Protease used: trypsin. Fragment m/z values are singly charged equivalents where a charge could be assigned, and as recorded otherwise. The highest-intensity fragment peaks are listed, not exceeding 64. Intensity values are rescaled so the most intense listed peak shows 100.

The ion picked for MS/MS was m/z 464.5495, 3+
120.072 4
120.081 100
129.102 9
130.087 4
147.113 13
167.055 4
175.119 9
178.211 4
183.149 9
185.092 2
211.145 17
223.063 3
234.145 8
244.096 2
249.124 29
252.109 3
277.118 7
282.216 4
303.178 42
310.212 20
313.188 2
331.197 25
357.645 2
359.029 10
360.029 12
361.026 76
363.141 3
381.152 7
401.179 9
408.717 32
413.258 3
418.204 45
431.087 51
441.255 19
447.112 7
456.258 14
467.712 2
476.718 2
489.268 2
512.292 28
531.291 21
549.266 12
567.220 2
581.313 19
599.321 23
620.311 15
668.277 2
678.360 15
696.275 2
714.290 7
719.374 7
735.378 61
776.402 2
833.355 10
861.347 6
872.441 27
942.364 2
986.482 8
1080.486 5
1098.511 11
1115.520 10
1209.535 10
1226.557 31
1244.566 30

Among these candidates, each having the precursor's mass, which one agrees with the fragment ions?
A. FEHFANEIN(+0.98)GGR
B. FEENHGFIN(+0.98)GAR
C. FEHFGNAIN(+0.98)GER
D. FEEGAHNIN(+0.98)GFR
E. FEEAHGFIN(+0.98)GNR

B (FEENHGFIN(+0.98)GAR).

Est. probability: 0.99
Assignments: 120.081 (F immonium), 175.119 (y1), 249.124 (a2), 252.109 (int(NH)), 277.118 (b2), 303.178 (y3), 357.645 (b6++), 363.141 (int(ENH-H2O)), 381.152 (int(ENH)), 401.179 (y4-NH3), 418.204 (y4), 531.291 (y5), 549.266 (y10-H2O++), 678.360 (y6), 696.275 (b6-H2O), 714.290 (b6), 735.378 (y7), 833.355 (a7), 861.347 (b7), 872.441 (y8), 986.482 (y9), 1098.511 (y10-NH3), 1115.520 (y10), 1226.557 (y11-H2O), 1244.566 (y11)